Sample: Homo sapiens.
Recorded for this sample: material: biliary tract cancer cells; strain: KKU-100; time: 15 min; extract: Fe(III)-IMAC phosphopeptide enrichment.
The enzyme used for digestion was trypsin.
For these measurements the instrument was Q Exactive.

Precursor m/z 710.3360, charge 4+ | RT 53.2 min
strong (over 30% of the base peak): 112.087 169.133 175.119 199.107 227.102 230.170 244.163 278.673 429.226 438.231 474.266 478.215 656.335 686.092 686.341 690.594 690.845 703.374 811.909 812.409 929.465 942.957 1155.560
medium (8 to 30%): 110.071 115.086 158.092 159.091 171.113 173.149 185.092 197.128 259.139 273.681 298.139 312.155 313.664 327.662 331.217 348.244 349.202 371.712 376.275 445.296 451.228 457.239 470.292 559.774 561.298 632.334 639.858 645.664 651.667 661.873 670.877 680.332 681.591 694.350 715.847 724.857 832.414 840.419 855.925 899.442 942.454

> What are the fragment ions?
y1 +R (175.119); y4 +PTT (474.266); y5 +S (561.298); y6 +A (632.334); y7 +A (703.374); y8 +E (832.414); y9 +P (929.465); y11 +PE (1155.560); y12++ +R (656.335); y15++ +PVD (811.909); y18++ +SSS (942.454); b1 +(+229.16)-T (331.217); b2++ +R (244.163); b3++ +S(+79.97) (327.662); b5++ +WD (478.215); y1-NH3 (158.092); y2-NH3 (259.139); y4-NH3 (457.239); y7-NH3 (686.341); b2-NH3 (470.292); b3-H3PO4++ (278.673); b4-H3PO4++ (371.712); b5-H3PO4++ (429.226); b8-H3PO4++ (559.774); int PV-CO (169.133); int PT-CO (171.113); int SP (185.092); int PV (197.128); int PT (199.107); int PE (227.102); int PEA (298.139); int PVD (312.155); int PVDRPE (694.350); immonium R-NH3 (112.087); immonium W (159.091); whole tag (230.170); y15++ M+1 (812.409); y18++ M+1 (942.957)

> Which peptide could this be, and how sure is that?
(+229.16)-TRS(+79.97)WDSSSPVDRPEPEAASPTTR (firm)

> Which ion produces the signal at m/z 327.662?
The peak at m/z 327.662 is the ion b3++, which here means the first 3 residues (TRS), charge 2+.

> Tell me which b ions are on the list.
b1, b2, b3 and b5.

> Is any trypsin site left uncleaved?
The chain stayed uncut after R2, which makes 1.